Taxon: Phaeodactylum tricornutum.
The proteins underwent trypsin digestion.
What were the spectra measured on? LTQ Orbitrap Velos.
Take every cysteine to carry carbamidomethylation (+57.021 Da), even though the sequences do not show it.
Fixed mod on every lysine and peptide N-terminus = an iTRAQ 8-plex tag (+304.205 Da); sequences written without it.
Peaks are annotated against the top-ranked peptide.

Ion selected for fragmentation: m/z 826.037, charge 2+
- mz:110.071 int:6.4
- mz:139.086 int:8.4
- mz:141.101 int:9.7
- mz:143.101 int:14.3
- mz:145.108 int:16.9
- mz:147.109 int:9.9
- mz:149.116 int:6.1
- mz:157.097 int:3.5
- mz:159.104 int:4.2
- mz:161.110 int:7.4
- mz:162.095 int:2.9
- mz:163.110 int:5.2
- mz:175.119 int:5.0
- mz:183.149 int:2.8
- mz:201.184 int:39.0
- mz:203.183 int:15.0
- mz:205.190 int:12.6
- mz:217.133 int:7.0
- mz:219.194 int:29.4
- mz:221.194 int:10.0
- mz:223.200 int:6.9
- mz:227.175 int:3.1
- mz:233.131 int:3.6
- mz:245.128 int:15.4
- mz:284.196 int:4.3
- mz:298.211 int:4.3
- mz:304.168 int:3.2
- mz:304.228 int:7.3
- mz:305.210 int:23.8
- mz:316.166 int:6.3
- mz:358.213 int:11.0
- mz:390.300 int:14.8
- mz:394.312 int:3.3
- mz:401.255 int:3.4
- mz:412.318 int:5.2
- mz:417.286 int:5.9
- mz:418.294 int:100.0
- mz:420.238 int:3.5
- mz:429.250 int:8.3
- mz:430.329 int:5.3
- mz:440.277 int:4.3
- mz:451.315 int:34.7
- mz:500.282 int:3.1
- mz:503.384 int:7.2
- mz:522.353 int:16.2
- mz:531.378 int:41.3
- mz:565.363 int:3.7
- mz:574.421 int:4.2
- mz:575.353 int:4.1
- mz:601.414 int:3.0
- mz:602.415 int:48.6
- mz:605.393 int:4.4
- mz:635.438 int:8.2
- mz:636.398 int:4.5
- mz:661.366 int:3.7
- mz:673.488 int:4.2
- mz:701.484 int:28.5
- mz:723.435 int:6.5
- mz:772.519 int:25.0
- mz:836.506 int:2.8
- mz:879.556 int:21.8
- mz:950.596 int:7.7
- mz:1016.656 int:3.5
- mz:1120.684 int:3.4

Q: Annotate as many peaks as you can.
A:
mz,ion
217.133,int. PF-CO
245.128,int. PF
284.196,int. IAV
305.210,intact tag
316.166,int. APF
358.213,int. PFL
390.300,a1+
418.294,b1+
429.250,int. APFL
440.277,y5++
451.315,y1+
503.384,a2+
522.353,y2+
531.378,b2+
574.421,a3+
602.415,b3+
635.438,y3+
673.488,a4+
701.484,b4+
772.519,b5+
879.556,y5+
950.596,y6+
1120.684,y8+

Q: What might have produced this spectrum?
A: LIAVAPFLAK
Estimated confidence: very strong
Also possible: n/a